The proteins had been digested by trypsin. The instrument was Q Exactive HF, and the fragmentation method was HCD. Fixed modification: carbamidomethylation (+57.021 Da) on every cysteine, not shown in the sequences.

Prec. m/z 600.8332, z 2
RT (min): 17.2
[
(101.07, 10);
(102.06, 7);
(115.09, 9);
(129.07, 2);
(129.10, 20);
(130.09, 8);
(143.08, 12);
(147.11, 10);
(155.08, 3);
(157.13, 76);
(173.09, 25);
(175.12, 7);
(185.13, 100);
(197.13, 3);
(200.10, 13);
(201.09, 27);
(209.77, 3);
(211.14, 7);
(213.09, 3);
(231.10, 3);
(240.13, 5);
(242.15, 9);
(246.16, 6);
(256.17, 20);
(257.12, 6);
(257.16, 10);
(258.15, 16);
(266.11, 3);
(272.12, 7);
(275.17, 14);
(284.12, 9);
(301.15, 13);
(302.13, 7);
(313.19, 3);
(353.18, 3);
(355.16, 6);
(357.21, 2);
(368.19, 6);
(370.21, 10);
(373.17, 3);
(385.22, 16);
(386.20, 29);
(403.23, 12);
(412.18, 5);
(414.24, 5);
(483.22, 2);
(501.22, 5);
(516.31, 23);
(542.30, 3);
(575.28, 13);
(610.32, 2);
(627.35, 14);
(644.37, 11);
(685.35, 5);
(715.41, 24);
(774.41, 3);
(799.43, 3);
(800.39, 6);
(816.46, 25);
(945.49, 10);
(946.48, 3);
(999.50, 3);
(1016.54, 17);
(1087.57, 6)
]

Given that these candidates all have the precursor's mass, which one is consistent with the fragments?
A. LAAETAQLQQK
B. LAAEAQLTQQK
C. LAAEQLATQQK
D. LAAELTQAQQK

A - LAAETAQLQQK.

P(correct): 99%
Labelled peaks: y1 (147.11), y2 (275.17), y3 (403.23), y4 (516.31), y5 (644.37), y6 (715.41), y7 (816.46), y8 (945.49), y9 (1016.54), y10 (1087.57), b2 (185.13), b3 (256.17), b7 (685.35), y1-18 (129.10), y1-17 (130.09), y2-18 (257.16), y2-17 (258.15), y3-18 (385.22), y3-17 (386.20), y5-17 (627.35), y7-17 (799.43), y9-17 (999.50), a2 (157.13), int AA-28 (115.09), int AA (143.08), int TA-18 (155.08), int TA (173.09), int AQ (200.10), int AE (201.09), int ET-18 (213.09), int ET (231.10), int QL (242.15), int QQ (257.12), int AAE (272.12), int AET-18 (284.12), int TAQ (301.15), int AET (302.13), int AQL (313.19), int QLQ (370.21), int AAET (373.17), int TAQL (414.24), Imm-Q (101.07), Imm-E (102.06)